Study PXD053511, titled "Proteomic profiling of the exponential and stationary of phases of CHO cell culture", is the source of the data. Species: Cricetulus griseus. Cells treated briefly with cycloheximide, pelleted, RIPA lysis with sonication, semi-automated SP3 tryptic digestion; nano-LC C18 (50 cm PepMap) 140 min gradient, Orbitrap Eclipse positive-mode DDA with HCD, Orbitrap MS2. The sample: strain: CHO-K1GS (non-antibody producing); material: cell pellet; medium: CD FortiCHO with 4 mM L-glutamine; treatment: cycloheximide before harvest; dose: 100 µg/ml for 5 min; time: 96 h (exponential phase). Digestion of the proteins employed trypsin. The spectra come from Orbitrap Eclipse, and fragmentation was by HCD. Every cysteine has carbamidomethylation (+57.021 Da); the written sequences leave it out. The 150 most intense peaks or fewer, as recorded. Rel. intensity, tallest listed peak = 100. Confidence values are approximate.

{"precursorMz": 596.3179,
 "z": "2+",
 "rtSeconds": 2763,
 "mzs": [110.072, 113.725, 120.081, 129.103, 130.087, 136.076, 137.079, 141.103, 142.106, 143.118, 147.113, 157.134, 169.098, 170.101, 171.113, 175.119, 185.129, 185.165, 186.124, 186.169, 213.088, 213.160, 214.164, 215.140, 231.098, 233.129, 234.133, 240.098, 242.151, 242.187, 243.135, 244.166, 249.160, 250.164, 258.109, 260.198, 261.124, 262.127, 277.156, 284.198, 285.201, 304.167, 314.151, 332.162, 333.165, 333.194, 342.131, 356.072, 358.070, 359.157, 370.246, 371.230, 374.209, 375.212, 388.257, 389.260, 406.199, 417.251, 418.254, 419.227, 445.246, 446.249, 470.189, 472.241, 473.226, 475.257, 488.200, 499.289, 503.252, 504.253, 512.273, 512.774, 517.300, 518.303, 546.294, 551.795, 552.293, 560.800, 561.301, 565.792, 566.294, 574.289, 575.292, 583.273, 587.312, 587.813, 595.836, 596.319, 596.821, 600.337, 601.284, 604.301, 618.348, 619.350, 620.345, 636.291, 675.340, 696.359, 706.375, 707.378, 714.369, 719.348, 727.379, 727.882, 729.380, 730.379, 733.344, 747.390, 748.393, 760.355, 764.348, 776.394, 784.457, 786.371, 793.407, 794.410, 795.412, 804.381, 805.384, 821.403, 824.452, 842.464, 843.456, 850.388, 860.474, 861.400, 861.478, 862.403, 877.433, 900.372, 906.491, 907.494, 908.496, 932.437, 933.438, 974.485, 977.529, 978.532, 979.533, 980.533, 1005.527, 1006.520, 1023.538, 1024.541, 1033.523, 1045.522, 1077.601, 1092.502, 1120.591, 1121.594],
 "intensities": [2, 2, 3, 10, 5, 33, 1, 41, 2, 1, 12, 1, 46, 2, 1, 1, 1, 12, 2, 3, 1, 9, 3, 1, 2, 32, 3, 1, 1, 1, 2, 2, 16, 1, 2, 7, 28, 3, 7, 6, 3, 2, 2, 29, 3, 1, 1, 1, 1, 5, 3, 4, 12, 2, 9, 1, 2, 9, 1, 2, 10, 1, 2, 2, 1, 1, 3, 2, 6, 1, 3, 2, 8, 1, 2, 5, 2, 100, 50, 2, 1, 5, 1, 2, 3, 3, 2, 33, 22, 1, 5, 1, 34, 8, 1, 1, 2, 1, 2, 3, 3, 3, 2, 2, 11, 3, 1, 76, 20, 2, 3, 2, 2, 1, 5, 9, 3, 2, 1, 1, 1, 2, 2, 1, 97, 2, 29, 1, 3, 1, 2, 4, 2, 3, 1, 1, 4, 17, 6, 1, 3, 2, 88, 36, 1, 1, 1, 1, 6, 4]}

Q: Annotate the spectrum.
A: 147.113 y1, 260.198 y2, 388.257 y3, 517.300 y4, 618.348 y5, 747.390 y6, 860.474 y7, 1023.538 y8, 512.273 y8^2+, 1120.591 y9, 560.800 y9^2+, 169.098 b2, 332.162 b3, 445.246 b4, 574.289 b5, 675.340 b6, 804.381 b7, 932.437 b8, 1045.522 b9, 129.103 y1-H2O, 130.087 y1-NH3, 242.187 y2-H2O, 370.246 y3-H2O, 371.230 y3-NH3, 499.289 y4-H2O, 600.337 y5-H2O, 729.380 y6-H2O, 842.464 y7-H2O, 843.456 y7-NH3, 1005.527 y8-H2O, 551.795 y9-H2O^2+, 314.151 b3-H2O, 786.371 b7-H2O, 141.103 a2, 304.167 a3, 417.251 a4, 546.294 a5, 587.312 prec-H2O^2+, 596.319 prec^2+, 213.088 internal ET-H2O, 215.140 internal LE-CO, 231.098 internal ET, 233.129 internal PY-CO, 240.098 internal EQ-H2O, 242.151 internal QL, 243.135 internal LE, 249.160 internal YL-CO, 258.109 internal EQ, 261.124 internal PY, 277.156 internal YL, 359.157 internal TEQ, 374.209 internal PYL, 406.199 internal YLE, 472.241 internal TEQL, 473.226 internal LETE, 488.200 internal ETEQ, 503.252 internal PYLE, 604.301 internal PYLET, 733.344 internal PYLETE, 136.076 imm. Y, 137.079 imm. Y 13C, 142.106 a2 13C, 170.101 b2 13C, 234.133 internal PY-CO 13C, 250.164 internal YL-CO 13C, 262.127 internal PY 13C, 333.165 b3 13C, 375.212 internal PYL 13C, 389.260 y3 13C, 418.254 a4 13C, 446.249 b4 13C, 504.253 internal PYLE 13C, 512.774 y8^2+ 13C, 518.303 y4 13C, 552.293 y9-H2O^2+ 13C, 561.301 y9^2+ 13C, 575.292 b5 13C, 587.813 prec-H2O^2+ 13C, 596.821 prec^2+ 13C, 619.350 y5 13C, 730.379 y6-H2O 13C, 748.393 y6 13C, 805.384 b7 13C, 861.478 y7 13C, 933.438 b8 13C, 1024.541 y8 13C, 1121.594 y9 13C

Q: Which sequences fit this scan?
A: APYLETEQLK [near certain, 99%]
Probably co-isolated: IVALSSSLSNAK/2 at m/z 595.34, with 213.160 b2, 284.198 b3, 419.227 y4, 706.375 y7, 793.407 y8, 906.491 y9, 977.529 y10